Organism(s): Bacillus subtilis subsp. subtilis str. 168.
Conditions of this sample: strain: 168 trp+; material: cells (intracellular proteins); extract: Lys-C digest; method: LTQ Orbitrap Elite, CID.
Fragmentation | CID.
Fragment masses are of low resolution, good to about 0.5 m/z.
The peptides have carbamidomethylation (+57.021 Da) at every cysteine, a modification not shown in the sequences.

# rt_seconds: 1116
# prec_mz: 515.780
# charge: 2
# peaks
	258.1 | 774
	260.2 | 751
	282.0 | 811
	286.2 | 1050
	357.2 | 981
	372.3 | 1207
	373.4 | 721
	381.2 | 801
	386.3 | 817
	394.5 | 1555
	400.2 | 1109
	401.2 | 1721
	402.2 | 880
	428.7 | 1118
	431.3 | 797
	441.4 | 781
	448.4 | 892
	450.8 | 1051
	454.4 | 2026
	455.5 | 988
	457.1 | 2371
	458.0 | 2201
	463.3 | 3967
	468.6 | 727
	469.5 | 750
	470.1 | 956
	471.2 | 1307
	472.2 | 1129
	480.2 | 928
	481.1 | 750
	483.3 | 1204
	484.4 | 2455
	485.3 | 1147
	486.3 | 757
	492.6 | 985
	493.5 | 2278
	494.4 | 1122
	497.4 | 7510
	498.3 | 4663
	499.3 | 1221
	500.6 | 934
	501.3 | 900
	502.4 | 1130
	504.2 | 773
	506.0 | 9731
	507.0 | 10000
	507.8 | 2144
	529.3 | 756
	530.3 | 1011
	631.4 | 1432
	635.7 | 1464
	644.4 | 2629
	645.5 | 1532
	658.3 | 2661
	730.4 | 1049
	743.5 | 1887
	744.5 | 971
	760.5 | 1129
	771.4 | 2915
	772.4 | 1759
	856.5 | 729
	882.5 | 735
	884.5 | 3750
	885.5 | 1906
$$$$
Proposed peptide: GADREELLK
Confidence: high, 99%
Cleavages seen: 5 of 8; Taxon: Bacillus subtilis; Observed mass: 1029.545 Da; Residues whose order the peaks leave open: G1-R4
Fragment matches: y2 = 260.2, b4 = 400.2, y4-H2O = 484.4, y4 = 502.4, precursor-H2O 2+ = 507.0, b5 = 529.3, y5 = 631.4, b6 = 658.3, b7 = 771.4, b7 iso1 = 772.4, a8 = 856.5, b8 = 884.5, b8 iso1 = 885.5